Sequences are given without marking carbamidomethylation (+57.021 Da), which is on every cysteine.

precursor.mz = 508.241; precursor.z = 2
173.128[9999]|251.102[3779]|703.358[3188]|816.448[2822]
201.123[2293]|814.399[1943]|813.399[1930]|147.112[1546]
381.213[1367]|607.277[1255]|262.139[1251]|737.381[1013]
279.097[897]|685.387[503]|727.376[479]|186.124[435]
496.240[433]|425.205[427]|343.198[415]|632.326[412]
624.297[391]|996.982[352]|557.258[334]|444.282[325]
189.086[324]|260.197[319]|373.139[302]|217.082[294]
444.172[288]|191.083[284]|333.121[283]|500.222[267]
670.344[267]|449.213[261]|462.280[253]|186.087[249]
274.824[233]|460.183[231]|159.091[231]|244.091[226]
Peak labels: {"147.11": "y1 +K", "262.14": "y2 +D", "425.21": "y3 +Y", "496.24": "y4 +A", "624.30": "y5 +Q", "737.38": "y6 +I", "279.10": "b2 +DY", "607.28": "y5-NH3", "251.10": "a2"}
ID: DYIQAYDK
Conf.: confident
PTMs: none
Molecular formula: C46H66N10O16
Bond coverage: 6 of 7
From protein: Uncharacterized protein (Bd2180, Q6ML41)
Protein's organism: Bdellovibrio bacteriovorus
Precursor neutral mass: 1014.467 Da
Stretches of unproven order: D1-Y2

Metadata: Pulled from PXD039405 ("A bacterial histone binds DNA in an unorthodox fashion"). Sample details: organism: Bdellovibrio bacteriovorus; material: cells; extract: whole cell extract; method: Q Exactive, HCD, 120 min gradient. The peptides come from proteins digested with trypsin. Peptides were fragmented with HCD.